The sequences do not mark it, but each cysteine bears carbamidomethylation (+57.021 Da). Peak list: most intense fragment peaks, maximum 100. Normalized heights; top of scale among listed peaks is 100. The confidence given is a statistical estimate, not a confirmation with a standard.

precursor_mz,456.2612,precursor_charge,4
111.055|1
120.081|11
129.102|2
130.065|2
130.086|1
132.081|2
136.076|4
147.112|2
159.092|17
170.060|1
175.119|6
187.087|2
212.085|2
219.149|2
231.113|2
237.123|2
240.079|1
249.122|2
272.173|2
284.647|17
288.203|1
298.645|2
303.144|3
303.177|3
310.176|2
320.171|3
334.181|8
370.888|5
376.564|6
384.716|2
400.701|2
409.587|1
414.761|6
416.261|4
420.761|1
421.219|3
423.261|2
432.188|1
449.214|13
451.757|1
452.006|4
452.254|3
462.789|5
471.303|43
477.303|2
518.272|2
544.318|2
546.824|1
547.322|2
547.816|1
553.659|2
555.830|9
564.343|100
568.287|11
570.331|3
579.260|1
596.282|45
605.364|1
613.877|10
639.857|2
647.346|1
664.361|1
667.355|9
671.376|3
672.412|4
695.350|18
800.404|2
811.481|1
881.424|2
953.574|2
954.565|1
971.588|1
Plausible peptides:
* YREFVWLRKQLQR	0.99
PTMs: none; Elemental formula: C85H132N26O19; Theoretical neutral mass: 1821.0162 Da; Bonds covered: 12 of 12; Observed mass: 1821.016 Da; Order taken from the database: none
Marked peaks:
175.12  y1
303.18  y2
416.26  y3
544.32  y4
672.41  y5
414.76  y6 2+
471.30  y7 2+
564.34  y8 2+
376.56  y8 3+
613.88  y9 2+
409.59  y9 3+
553.66  y12 3+
320.17  b2
449.21  b3
596.28  b4
298.65  b4 2+
695.35  b5
881.42  b6
639.86  b9 2+
811.48  y6-NH3
462.79  y7-NH3 2+
555.83  y8-NH3 2+
605.36  y9-NH3 2+
303.14  b2-NH3
432.19  b3-NH3
579.26  b4-NH3
421.22  a3
568.29  a4
667.36  a5
451.76  prec-H2O 4+
452.01  prec-NH3 4+
120.08  Imm-F
136.08  Imm-Y
159.09  Imm-W
452.25  prec-NH3 4+ isotope

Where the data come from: This sample is of Homo sapiens origin. Cleaved with trypsin. Which fragmentation method? HCD.